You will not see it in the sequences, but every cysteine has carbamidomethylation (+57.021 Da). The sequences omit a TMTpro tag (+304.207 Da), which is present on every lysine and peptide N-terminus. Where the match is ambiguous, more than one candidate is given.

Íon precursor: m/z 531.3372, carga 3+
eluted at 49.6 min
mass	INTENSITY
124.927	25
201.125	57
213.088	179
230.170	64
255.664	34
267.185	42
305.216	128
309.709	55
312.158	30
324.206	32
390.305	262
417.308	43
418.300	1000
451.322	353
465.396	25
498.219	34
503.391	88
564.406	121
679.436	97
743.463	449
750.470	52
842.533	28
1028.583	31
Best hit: IIPDVADLK (0.99)
Elemental formula: C61[13C]14H128N12[15N]4O20; Calculated monoisotopic mass: 1590.9842 Da; Precursor error: +3.5 ppm; Share of listed intensity explained: 87%; Bond coverage: 6 of 8
Peaks accounted for:
  213.088 internal-PD
  305.216 whole tag
  312.158 internal-PDV
  390.305 a1
  418.300 b1
  451.322 y1
  498.219 internal-PDVAD
  503.391 a2
  564.406 y2
  679.436 y3
  743.463 b4
  750.470 y4
  842.533 b5

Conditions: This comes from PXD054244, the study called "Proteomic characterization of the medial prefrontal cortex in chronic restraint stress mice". Organism(s): Mus musculus. The digestion used trypsin. MS used: Orbitrap Fusion Lumos.